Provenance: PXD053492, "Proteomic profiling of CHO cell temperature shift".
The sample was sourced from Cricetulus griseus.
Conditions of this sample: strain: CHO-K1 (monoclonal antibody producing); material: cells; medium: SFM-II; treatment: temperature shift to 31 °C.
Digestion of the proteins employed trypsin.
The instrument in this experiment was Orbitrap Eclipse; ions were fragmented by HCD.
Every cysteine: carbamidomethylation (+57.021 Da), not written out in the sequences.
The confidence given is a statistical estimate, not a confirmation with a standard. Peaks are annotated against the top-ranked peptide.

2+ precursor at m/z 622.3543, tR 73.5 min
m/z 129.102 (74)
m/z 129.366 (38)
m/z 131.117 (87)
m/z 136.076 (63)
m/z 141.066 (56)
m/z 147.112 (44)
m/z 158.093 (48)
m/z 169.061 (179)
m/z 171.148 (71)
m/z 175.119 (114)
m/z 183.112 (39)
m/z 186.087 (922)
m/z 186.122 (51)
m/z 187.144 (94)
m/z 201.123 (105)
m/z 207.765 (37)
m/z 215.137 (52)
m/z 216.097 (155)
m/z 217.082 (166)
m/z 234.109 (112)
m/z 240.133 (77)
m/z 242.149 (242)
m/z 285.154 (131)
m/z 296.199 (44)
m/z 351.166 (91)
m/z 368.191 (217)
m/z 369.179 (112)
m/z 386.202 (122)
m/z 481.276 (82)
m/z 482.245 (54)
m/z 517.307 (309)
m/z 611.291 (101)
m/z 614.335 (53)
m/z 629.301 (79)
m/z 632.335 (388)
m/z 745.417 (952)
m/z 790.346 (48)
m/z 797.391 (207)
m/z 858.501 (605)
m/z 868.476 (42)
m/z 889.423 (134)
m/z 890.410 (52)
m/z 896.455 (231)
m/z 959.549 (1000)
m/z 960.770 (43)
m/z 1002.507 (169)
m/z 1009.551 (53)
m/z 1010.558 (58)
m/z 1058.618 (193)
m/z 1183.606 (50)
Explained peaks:
m/z 175.119: y1
m/z 517.307: y4
m/z 632.335: y5
m/z 745.417: y6
m/z 858.501: y7
m/z 959.549: y8
m/z 1058.618: y9
m/z 186.087: b2
m/z 285.154: b3
m/z 386.202: b4
m/z 169.061: b2-NH3
m/z 368.191: b4-H2O
m/z 369.179: b4-NH3
m/z 481.276: b5-H2O
m/z 158.093: a2
m/z 183.112: int(VT-H2O)
m/z 187.144: int(TI-CO)
m/z 201.123: int(VT)
m/z 215.137: int(TI)
m/z 217.082: int(DT)
m/z 242.149: int(QI)
Likeliest peptide: ANVTILDTQIR
Estimated confidence: 99%
Alternatives: none in contention
Modifications: none; Molecular formula: C53H94N16O18; Precursor mass error: +0.7 ppm; Matched intensity: 72%; Backbone bonds with an ion: 7 of 10; Neutral mass: 1242.694 Da